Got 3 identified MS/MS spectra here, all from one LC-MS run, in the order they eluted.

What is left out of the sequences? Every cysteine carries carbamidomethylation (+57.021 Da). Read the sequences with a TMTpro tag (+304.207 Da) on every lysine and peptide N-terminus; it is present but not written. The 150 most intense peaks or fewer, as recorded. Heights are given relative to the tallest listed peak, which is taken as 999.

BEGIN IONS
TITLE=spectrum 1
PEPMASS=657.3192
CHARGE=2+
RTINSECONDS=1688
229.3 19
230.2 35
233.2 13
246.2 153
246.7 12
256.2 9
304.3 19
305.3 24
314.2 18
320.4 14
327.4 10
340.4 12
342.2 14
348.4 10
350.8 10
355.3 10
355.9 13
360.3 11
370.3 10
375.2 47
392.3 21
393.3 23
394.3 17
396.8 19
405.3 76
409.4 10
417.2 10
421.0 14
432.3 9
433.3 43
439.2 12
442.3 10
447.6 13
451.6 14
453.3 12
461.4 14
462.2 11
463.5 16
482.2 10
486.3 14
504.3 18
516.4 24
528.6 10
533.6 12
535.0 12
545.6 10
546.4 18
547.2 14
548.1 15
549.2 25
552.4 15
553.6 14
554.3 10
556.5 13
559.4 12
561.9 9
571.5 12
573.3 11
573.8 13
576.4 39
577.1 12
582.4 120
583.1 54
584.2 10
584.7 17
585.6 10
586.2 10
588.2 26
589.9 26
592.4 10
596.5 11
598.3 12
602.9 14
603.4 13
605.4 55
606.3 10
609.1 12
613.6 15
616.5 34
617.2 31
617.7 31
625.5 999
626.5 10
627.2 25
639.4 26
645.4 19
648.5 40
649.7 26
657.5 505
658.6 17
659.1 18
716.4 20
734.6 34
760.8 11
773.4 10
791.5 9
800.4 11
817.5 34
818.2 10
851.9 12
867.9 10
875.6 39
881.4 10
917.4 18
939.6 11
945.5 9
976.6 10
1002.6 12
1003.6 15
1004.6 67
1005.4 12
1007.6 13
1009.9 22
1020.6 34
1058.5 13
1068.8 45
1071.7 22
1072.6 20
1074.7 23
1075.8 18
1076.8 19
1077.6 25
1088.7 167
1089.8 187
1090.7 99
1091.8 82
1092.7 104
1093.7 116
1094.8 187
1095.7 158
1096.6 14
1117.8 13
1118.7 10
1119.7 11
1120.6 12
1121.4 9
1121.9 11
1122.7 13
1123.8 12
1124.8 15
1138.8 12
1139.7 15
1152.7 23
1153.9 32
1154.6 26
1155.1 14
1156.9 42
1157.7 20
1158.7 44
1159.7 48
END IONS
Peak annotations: 246.2 = y2 +AR, 375.2 = y3 +E, 605.4 = y5 +TE, 433.3 = b1 +Q, 588.2 = y5-NH3, 716.4 = y6-H2O, 405.3 = a1, 648.5 = prec-H2O 2+, 606.3 = y5 isotope
Leading candidate: QM[Oxidation]ETEEAR
Confidence in the match: good
Competing matches: none in contention
Precursor mass error: -1.2 ppm; Intensity explained: 9%; Bonds covered: 4 of 7; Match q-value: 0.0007; Taxon: Mus musculus; Order not shown by the fragments: M2-E3, T4-E5, A7-R8

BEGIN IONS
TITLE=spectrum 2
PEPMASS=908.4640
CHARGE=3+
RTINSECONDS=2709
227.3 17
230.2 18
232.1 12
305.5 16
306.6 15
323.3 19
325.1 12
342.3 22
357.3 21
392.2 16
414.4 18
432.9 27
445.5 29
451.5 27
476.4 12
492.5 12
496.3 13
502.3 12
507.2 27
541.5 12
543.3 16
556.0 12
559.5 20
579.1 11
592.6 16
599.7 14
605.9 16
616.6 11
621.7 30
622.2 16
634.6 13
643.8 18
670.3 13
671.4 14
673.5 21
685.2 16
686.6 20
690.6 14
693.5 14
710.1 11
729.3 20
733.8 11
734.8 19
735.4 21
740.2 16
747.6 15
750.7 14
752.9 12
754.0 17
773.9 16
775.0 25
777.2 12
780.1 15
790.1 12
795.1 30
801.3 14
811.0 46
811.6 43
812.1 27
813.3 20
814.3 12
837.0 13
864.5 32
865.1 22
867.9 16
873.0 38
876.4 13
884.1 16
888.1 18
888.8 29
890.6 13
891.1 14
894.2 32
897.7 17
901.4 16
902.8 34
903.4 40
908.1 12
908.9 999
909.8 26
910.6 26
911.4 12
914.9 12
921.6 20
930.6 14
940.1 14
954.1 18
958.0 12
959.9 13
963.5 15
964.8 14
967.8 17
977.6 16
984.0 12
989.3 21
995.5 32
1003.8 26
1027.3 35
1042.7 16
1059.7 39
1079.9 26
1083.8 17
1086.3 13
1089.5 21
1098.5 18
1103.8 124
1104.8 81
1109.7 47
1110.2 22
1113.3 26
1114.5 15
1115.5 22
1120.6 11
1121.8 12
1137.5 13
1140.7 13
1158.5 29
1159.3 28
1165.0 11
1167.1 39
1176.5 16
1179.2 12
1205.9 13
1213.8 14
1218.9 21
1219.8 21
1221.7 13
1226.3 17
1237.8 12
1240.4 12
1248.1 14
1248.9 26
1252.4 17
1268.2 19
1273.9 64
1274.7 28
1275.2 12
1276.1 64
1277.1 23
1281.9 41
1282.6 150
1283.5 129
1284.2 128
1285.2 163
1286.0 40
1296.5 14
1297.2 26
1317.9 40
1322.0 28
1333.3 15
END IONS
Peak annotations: 445.5 = y4, 559.5 = y5 +N, 901.4 = y9, 1103.8 = y11 +TT, 1218.9 = y12 +D, 1317.9 = y13 +V, 795.1 = y15 2+ +RD, 930.6 = y18 2+ +LAS, 1059.7 = y20 2+ +EE, 735.4 = b4, 864.5 = b5 +E, 977.6 = b6 +L, 811.0 = b12 2+, 541.5 = y5-H2O, 1273.9 = b9-H2O, 1104.8 = y11 isotope
Leading candidate: SDVEELASRDVDTTTAGINAQAR
Confidence in the match: firm
Competing matches: none in contention
Precursor mass error: +0.3 ppm; Intensity explained: 13%; Bonds covered: 11 of 22; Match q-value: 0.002; Taxon: Mus musculus; Order not shown by the fragments: S1-V3, A7-S8, R9-D10, T15-I18, A20-R23

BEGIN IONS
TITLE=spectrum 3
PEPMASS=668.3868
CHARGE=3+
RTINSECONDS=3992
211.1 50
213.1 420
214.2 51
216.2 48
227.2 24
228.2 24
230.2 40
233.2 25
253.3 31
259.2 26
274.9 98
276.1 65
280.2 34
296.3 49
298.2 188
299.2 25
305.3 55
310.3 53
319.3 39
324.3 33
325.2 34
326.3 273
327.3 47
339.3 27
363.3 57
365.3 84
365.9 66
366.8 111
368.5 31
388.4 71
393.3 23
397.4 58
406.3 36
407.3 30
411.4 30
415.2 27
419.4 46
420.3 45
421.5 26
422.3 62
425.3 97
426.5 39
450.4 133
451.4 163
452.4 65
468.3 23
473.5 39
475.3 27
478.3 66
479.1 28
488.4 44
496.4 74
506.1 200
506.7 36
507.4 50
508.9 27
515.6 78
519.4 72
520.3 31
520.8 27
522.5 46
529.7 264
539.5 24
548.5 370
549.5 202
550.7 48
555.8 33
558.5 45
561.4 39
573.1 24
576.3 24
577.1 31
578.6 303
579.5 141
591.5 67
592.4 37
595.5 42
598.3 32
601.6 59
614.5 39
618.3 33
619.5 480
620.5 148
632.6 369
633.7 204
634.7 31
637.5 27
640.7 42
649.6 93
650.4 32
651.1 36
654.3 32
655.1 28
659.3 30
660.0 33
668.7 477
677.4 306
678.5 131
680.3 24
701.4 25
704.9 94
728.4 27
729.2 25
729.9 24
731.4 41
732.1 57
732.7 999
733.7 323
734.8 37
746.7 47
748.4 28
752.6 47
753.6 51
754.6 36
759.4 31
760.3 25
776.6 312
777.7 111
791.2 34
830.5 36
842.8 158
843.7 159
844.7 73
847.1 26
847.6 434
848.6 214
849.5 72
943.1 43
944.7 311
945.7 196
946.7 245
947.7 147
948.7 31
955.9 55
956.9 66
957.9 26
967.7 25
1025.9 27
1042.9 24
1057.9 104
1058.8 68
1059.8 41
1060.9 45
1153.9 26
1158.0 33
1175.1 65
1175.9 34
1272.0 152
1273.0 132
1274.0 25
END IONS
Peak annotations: 363.3 = y3 +SRT, 450.4 = y4 +S, 578.6 = y5 +Q, 677.4 = y6 +V, 776.6 = y7 +V, 847.6 = y8 +A, 946.7 = y9 +V, 1272.0 = y12 +PDI, 419.4 = b1 +N, 619.5 = b3 +SL, 732.7 = b4 +L, 944.7 = b6 +PD, 1057.9 = b7 +I, 579.5 = y5 isotope, 620.5 = b3 isotope, 678.5 = y6 isotope, 733.7 = b4 isotope, 848.6 = y8 isotope, 945.7 = b6 isotope, 947.7 = y9 isotope, 1058.8 = b7 isotope, 1273.0 = y12 isotope
Leading candidate: NSLLPDIVAVVQSSRT
Confidence in the match: firm
Competing matches: none in contention
Precursor mass error: +0.1 ppm; Intensity explained: 39%; Bonds covered: 11 of 15; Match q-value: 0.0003; Taxon: Mus musculus; Order not shown by the fragments: S2-L3, P5-D6, S14-T16

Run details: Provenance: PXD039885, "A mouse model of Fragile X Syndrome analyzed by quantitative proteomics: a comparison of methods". organism=Mus musculus. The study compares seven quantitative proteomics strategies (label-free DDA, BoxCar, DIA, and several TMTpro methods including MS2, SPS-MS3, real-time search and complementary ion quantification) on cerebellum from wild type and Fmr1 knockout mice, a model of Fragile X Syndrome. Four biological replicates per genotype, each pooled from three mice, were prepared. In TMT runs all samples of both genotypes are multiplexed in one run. Experimental condition: material: cerebellum; tmt mix: wild type and Fmr1 knockout. enzyme=trypsin. Mass spectrometer: Orbitrap Eclipse. Fragmentation method: HCD. The fragment scans are low resolution (about ±0.5 m/z).